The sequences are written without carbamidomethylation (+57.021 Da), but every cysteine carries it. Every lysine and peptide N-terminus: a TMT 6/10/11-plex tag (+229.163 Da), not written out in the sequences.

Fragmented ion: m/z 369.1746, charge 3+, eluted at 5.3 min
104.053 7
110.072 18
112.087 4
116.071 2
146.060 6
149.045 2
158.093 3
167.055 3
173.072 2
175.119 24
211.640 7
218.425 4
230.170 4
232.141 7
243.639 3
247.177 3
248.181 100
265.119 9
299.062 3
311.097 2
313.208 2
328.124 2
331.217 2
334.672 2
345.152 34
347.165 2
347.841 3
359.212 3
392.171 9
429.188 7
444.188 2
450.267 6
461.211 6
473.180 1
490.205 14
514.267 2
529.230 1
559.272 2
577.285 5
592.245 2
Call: M[+15.9949]HMNDGR
Reliability: firm, 98%
Theoretical neutral mass: 1104.5007 Da | Precursor mass error: +1.1 ppm | Share of listed intensity explained: 28% | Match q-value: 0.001 | Organism: Rattus norvegicus | Precursor neutral mass: 1104.502 Da
What each peak is: 175.119 = y1; 232.141 = y2; 347.165 = y3; 461.211 = y4; 592.245 = y5; 514.267 = b2; 158.093 = y1-NH3; 444.188 = y4-NH3; 450.267 = b2-CH4SO; 347.841 = prec-CH4SO+++; 104.053 = imm. M; 110.072 = imm. H; 112.087 = imm. R-NH3; 230.170 = cleaved tag

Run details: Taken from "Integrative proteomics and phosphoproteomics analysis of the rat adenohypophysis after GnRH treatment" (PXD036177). The analysed material came from Rattus norvegicus. Sample details: material: adenohypophysis; multiplexed conditions: negative control and GnRH (gonadorelin) treated. Enzymatic digestion was performed using trypsin. Recorded with HCD fragmentation (instrument: Q Exactive HF).